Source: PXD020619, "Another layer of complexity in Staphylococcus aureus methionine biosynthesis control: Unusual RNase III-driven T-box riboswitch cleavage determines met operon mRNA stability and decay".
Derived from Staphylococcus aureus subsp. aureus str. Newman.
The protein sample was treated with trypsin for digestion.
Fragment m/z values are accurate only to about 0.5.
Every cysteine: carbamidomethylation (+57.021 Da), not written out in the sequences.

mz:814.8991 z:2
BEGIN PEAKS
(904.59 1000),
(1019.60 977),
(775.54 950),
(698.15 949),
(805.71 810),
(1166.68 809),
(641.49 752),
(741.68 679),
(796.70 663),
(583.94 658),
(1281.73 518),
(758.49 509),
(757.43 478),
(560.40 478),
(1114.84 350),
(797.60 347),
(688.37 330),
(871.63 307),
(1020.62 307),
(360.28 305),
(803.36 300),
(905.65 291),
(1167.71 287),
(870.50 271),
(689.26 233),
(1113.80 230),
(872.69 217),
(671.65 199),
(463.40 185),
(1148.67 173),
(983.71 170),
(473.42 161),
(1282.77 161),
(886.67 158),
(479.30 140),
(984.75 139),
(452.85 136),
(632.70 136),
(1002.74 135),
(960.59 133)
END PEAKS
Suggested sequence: FSIDFDESQSIGKR [near certain, 99%]
Formula: C71H109N19O25 | Calculated mass: 1627.7842 Da | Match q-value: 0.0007 | Protein's organism: Staphylococcus aureus | Neutral mass: 1627.784 Da | Residues the ladder does not order: G12-R14
Fragment matches:
- 904.59: y8
- 1019.60: y9
- 775.54: y7
- 698.15: y12^2
- 805.71: p-H2O^2
- 1166.68: y10
- 641.49: y11^2
- 741.68: y13^2
- 583.94: y10^2
- 1281.73: y11
- 560.40: y5
- 688.37: y6
- 1020.62: y9+i
- 360.28: y3
- 905.65: y8+i
- 1167.71: y10+i
- 463.40: b4
- 1148.67: y10-H2O
- 473.42: y4
- 1282.77: y11+i
- 452.85: y8^2